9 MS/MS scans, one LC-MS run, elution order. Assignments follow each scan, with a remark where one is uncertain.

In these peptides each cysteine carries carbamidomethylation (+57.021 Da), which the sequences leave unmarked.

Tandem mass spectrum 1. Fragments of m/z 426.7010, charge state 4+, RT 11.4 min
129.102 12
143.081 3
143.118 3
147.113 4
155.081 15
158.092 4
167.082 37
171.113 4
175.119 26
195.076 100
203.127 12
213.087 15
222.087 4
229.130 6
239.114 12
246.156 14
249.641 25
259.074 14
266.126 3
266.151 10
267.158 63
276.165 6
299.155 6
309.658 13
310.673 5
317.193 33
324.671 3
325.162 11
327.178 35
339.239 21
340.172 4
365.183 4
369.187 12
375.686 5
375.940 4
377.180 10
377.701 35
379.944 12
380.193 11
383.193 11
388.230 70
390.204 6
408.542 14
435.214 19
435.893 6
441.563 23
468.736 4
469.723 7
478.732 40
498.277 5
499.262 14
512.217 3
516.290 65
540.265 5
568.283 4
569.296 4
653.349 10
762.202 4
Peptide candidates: unknown

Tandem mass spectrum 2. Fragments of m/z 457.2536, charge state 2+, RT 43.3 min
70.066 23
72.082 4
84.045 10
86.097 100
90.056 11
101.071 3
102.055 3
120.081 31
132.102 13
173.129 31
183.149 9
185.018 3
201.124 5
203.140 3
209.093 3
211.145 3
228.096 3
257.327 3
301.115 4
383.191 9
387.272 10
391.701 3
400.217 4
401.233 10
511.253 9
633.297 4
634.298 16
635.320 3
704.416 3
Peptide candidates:
* SLPIGDQLA (probable)
Peak labels: 70.066 (Imm-P), 84.045 (Imm-Q-NH3), 86.097 (Imm-L/I), 90.056 (y1+), 101.071 (Imm-Q), 173.129 (a2+), 183.149 (LP-CO internal), 201.124 (b2+), 203.140 (y2+), 211.145 (LP internal), 301.115 (GDQ internal), 383.191 (PIGD internal), 511.253 (PIGDQ internal)

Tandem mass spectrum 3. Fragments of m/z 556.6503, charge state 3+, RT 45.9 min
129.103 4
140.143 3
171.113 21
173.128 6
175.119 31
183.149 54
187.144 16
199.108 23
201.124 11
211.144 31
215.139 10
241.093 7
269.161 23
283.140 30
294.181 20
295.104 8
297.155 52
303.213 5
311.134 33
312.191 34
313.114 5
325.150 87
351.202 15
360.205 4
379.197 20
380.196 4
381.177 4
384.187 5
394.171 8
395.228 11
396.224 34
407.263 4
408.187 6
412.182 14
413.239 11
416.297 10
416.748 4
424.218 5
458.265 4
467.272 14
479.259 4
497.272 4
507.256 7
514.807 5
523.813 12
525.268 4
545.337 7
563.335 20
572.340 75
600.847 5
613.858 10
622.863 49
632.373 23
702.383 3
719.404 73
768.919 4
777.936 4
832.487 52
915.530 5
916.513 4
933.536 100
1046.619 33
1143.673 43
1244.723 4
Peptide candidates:
* SPSRPPQTKLSTGRR (possible)
Peak labels: 175.119 (y1+), 514.807 (y9-H2O++), 523.813 (y9++), 563.335 (y10-H2O++), 572.340 (y10++), 1046.619 (y9+), 1143.673 (y10+)

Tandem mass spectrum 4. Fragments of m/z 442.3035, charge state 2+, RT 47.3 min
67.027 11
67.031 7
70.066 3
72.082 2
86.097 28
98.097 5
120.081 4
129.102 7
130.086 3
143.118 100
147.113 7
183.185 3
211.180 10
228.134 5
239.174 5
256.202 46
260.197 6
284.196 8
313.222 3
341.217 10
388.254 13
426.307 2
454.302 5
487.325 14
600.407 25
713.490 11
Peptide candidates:
* VALRRLR (likely)
Peak labels: 72.082 (Imm-V), 86.097 (Imm-L/I), 143.118 (a2+), 256.202 (a3+), 284.196 (b3+), 600.407 (y4+), 713.490 (y5+)

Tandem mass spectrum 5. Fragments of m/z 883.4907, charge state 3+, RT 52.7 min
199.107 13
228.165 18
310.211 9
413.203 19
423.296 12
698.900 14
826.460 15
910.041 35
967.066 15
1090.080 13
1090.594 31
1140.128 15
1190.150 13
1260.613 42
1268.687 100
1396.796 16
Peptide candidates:
* TAPTVDMNPVLLKPQSDIGAQVVVR (probable)
Peak labels: 199.107 (PT internal), 310.211 (PVL internal), 413.203 (PTVD internal), 423.296 (PVLL internal), 698.900 (y13++), 910.041 (y17++), 967.066 (y18++), 1090.080 (y20++), 1190.150 (y22++), 1268.687 (y12+), 1396.796 (y13+)

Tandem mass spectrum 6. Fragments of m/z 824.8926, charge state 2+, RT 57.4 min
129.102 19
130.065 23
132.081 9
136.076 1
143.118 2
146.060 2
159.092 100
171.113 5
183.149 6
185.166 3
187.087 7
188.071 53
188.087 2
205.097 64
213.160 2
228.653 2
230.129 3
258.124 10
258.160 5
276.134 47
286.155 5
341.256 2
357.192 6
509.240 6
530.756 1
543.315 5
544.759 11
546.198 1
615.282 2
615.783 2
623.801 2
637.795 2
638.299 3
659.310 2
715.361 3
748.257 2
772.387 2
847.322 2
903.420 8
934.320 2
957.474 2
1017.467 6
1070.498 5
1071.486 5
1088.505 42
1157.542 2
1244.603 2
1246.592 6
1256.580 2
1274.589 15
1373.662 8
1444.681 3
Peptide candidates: not identified

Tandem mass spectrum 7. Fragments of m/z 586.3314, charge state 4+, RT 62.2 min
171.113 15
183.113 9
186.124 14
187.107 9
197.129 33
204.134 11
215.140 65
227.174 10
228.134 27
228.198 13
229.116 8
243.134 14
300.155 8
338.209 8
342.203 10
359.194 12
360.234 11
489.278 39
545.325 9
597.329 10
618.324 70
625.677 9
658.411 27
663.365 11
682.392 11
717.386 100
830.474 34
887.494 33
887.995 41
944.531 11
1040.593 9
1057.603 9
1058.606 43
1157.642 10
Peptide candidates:
* ELLNVVDRPILSYIVEEGRK (probable)
Peak labels: 215.140 (a2+), 227.174 (LL internal), 228.134 (LN internal), 229.116 (VE internal), 243.134 (b2+), 338.209 (b3-H2O+), 342.203 (IVE internal), 359.194 (y6++), 360.234 (y3+), 489.278 (y4+), 597.329 (y10++), 618.324 (y5+), 717.386 (y6+), 830.474 (y7+), 887.494 (y15++), 887.995 (y15++ isotope)
Apparently also in the isolation window: LGETLLEVLKG/2 at m/z 586.35, with 171.113 (b2+), 204.134 (y2+), 300.155 (b3+), 545.325 (y5+), 658.411 (y6+), 1058.606 (y10+)

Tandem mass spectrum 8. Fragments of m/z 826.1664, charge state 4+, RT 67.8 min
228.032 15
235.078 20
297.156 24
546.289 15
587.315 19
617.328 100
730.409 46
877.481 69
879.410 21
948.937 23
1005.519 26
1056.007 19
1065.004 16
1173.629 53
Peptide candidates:
* DAGQPLGNHTWSHQNLASLTPAQFIAEIER (possible)
Peak labels: 297.156 (PAQ internal), 546.289 (y4+), 587.315 (y10++), 617.328 (y5+), 730.409 (y6+), 877.481 (y7+), 948.937 (b18-H2O++), 1005.519 (y8+), 1056.007 (b20-H2O++), 1065.004 (b20++), 1173.629 (y10+)

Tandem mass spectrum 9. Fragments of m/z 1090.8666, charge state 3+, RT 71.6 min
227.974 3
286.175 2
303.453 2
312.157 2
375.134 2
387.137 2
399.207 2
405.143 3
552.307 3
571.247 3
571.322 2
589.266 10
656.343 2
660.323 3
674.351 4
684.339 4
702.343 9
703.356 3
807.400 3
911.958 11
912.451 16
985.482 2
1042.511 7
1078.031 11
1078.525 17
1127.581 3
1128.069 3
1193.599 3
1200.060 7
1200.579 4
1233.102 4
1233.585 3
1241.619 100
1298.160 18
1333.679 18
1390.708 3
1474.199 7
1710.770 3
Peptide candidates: not identified

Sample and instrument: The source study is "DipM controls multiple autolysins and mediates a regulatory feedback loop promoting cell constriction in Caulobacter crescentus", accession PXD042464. Sample organism: Caulobacter vibrioides. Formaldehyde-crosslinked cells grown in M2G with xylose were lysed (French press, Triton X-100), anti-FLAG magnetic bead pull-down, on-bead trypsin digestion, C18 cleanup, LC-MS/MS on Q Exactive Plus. Proteins were digested with trypsin. MS/MS on Q Exactive Plus, fragmentation by HCD.